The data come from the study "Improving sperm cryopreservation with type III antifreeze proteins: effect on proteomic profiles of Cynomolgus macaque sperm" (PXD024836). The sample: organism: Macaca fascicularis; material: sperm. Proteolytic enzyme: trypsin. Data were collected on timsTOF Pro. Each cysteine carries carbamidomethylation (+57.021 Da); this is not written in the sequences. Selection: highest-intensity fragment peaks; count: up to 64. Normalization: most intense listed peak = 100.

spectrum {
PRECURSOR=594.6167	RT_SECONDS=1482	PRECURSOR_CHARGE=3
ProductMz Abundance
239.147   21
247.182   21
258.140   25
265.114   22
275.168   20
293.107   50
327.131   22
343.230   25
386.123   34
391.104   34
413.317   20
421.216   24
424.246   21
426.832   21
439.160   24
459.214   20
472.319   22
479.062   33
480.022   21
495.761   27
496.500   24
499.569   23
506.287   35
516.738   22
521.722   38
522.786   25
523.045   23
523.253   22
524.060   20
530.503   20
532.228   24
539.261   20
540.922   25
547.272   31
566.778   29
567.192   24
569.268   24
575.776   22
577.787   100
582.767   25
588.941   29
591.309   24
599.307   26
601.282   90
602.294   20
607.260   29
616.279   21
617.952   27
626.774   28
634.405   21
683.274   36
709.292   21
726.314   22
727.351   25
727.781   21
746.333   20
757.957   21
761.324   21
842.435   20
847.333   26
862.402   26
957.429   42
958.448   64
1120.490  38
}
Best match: KYEIQYLT[Dehydrated]CPNDQK, probability 30%
Observed mass: 1780.828 Da
Explained peaks: 258.140 y2-17 | 275.168 y2 | 421.216 b3 | 582.767 b9-17^2+ | 588.941 parent-17^3+ | 601.282 y5 | 616.279 y10-17^2+ | 761.324 y6 | 957.429 y8 | 1120.490 y9